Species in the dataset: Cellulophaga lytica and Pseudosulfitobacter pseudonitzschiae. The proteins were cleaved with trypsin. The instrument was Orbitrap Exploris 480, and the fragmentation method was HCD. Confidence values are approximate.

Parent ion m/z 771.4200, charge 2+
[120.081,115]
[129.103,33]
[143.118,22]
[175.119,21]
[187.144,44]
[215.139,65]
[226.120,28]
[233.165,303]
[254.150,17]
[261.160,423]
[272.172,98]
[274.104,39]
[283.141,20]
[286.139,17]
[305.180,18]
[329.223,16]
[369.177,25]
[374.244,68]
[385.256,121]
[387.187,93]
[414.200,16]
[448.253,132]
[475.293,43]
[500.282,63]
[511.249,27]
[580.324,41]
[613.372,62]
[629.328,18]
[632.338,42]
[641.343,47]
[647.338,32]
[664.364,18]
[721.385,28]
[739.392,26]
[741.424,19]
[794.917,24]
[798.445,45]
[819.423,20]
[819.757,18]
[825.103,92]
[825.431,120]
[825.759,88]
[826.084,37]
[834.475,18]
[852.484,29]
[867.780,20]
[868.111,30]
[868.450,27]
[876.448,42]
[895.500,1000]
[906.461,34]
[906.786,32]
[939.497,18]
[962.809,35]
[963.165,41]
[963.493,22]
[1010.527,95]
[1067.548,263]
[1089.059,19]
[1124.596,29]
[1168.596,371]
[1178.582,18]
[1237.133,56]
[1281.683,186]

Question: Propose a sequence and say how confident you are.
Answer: {"FLLTGDPGQIDLPR": "high, 99%"}

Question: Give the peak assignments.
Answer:
y1: 175.119
y2: 272.172
y3: 385.256
y4: 500.282
y5: 613.372
y6: 741.424
y7: 798.445
y8: 895.500
y8++: 448.253
y9: 1010.527
y10: 1067.548
y11: 1168.596
y12: 1281.683
y12++: 641.343
b2: 261.160
b3: 374.244
b4: 475.293
b6: 647.338
y12-H2O++: 632.338
b6-H2O: 629.328
a2: 233.165
LT-CO internal: 187.144
LT internal: 215.139
TGD internal: 274.104
PGQ internal: 283.141
LTGD internal: 387.187
GQID internal: 414.200
PGQID internal: 511.249
imm. F: 120.081

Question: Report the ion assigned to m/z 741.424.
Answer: m/z 741.424 is labelled y6, which refers to the last 6 residues (QIDLPR), charge 1+.

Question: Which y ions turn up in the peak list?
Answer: y1, y2, y3, y4, y5, y6, y7, y8, y9, y10, y11 and y12.

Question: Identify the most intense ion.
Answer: The ion y8 gives the peak at m/z 895.500; it corresponds to the last 8 residues (PGQIDLPR), charge 1+.